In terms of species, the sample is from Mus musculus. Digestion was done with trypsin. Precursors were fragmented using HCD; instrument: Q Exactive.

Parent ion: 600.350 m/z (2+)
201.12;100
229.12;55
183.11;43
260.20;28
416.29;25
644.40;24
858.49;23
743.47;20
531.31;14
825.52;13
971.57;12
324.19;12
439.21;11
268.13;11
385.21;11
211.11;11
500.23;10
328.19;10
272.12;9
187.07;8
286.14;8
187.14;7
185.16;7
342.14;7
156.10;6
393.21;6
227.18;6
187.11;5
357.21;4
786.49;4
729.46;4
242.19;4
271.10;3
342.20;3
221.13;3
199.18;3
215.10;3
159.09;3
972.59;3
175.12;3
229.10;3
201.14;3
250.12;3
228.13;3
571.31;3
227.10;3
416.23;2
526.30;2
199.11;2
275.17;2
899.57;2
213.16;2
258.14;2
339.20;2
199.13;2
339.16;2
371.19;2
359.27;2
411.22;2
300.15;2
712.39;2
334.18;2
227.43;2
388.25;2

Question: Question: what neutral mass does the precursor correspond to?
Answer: 1198.685 Da, where the mass equals 2 times (m/z − 1.00728).

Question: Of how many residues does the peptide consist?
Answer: A total of 11 residues.

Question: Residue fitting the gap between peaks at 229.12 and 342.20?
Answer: The step is 113.08; leucine or isoleucine (L/I) has residue mass 113.08 and matches it.

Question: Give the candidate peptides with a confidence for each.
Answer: EVLDVLDGVLK
Certainty: 0.99

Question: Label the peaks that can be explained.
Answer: 185.16 [int(VL-CO)] | 187.11 [int(DV-CO)] | 201.12 [a2+] | 211.11 [b2-H2O+] | 213.16 [int(VL)] | 215.10 [int(DV)] | 229.12 [b2+] | 242.19 [y2-H2O+] | 260.20 [y2+] | 272.12 [int(DGV)] | 286.14 [int(LDG)] | 324.19 [b3-H2O+] | 328.19 [int(VLD)] | 342.20 [b3+] | 359.27 [y3+] | 385.21 [int(VLDG)] | 416.29 [y4+] | 439.21 [b4-H2O+] | 531.31 [y5+] | 644.40 [y6+] | 743.47 [y7+] | 858.49 [y8+] | 971.57 [y9+]